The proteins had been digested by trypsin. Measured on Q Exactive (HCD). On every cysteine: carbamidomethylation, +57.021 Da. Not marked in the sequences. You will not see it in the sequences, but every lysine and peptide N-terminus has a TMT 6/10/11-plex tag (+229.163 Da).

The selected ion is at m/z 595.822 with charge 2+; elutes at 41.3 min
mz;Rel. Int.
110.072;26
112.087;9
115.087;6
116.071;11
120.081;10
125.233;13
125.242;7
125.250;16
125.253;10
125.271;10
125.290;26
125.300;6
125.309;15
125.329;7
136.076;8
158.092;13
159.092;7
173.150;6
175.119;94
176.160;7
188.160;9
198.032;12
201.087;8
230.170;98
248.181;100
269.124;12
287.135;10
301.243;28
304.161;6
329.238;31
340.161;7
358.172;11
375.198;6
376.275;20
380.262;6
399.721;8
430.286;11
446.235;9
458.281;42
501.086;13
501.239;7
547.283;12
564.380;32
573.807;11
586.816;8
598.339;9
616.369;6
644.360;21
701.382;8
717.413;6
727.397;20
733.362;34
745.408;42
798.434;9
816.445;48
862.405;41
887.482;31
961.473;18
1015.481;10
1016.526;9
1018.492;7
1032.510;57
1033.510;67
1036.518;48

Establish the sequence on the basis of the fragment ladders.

Neutral precursor mass: 1189.629 Da, from m/z 595.822 at charge 2+.

y ladder, read from the C-terminal end, beginning with water plus a proton (19.018):
y1 175.119: +156.101 = R
y2 304.161: +129.042 = E
y3 375.198: +71.037 = A
y4 446.235: +71.037 = A
y5 547.283: +101.048 = T
y6 733.362: +186.079 = W
y7 862.405: +129.043 = E
From: last y ion; to: whole peptide (MH+); difference: 328.23 = V with the terminal +229.16

Series: b; read from: N-terminus; start: a proton (1.007):
b1 329.238: +328.231 = V with the terminal +229.16
b2 458.281: +129.043 = E
b3 644.360: +186.079 = W
b4 745.408: +101.048 = T
b5 816.445: +71.037 = A
b6 887.482: +71.037 = A
b7 1016.526: +129.044 = E
The whole peptide (MH+ - H2O) lies 156.10 above the last b ion, matching R

We match the spectrum to VEWTAAER, calculated mass 1189.629 Da.

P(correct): 99%
Labelled peaks:
| m/z | ion |
|---|---|
| 175.119 | y1 |
| 304.161 | y2 |
| 375.198 | y3 |
| 446.235 | y4 |
| 547.283 | y5 |
| 733.362 | y6 |
| 862.405 | y7 |
| 329.238 | b1 |
| 458.281 | b2 |
| 644.360 | b3 |
| 745.408 | b4 |
| 816.445 | b5 |
| 887.482 | b6 |
| 1016.526 | b7 |
| 158.092 | y1-NH3 |
| 287.135 | y2-NH3 |
| 358.172 | y3-NH3 |
| 727.397 | b4-H2O |
| 798.434 | b5-H2O |
| 301.243 | a1 |
| 430.286 | a2 |
| 616.369 | a3 |
| 717.413 | a4 |
| 586.816 | precursor-H2O++ |
| 201.087 | internal AE |
| 112.087 | immonium R-NH3 |
| 159.092 | immonium W |
| 230.170 | whole tag |